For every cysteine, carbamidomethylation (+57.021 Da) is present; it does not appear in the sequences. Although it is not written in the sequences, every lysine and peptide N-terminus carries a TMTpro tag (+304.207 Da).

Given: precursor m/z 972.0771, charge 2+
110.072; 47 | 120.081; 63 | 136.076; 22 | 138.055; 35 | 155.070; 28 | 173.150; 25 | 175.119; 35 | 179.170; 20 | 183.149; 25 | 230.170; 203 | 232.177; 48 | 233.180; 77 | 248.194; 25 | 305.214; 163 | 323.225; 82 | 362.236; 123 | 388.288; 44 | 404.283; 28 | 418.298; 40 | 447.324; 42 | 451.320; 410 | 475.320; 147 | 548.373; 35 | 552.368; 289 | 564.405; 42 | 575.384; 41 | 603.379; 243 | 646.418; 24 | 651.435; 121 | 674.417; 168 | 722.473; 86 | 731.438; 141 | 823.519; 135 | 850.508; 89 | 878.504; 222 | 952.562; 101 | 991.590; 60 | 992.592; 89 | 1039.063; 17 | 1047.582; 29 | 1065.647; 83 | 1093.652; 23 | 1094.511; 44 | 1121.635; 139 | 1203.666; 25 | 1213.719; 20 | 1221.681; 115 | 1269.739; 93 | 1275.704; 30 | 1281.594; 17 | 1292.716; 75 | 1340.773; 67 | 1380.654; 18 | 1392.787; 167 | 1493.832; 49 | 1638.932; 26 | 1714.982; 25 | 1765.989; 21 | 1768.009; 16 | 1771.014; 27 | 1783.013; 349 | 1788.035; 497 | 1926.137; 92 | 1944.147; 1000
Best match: GLQAGFLETAVTK, 0.99
Modified residues: only the fixed ones | Chemical formula: C76[13C]14H149N17[15N]4O25 | Calculated monoisotopic mass: 1942.1385 Da | Mass error: +0.6 ppm | Matched intensity: 47% | Organism: Python bivittatus | Measured neutral mass: 1942.140 Da
Identified fragments: F immonium at 120.08, whole tag at 305.21, b1 at 362.24, a2 at 447.32, y1 at 451.32, b2 at 475.32, y2 at 552.37, a3 at 575.38, b3 at 603.38, a4 at 646.42, y3 at 651.44, b4 at 674.42, y4 at 722.47, b5 at 731.44, y5 at 823.52, a6 at 850.51, b6 at 878.50, y6 at 952.56, b7 at 991.59, y7 at 1065.65, b9-H2O at 1203.67, b9 at 1221.68, y9 at 1269.74, b10 at 1292.72, y10 at 1340.77

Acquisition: Source organism: Python bivittatus. Recorded for this sample: material: heart ventricle tissue; mixed: pooled feeding timepoints (TMT multiplex). Enzymatic digestion was performed using trypsin. The peptides were measured on Q Exactive HF-X. Fragments with a clear isotope pattern were recalculated as singly charged ions.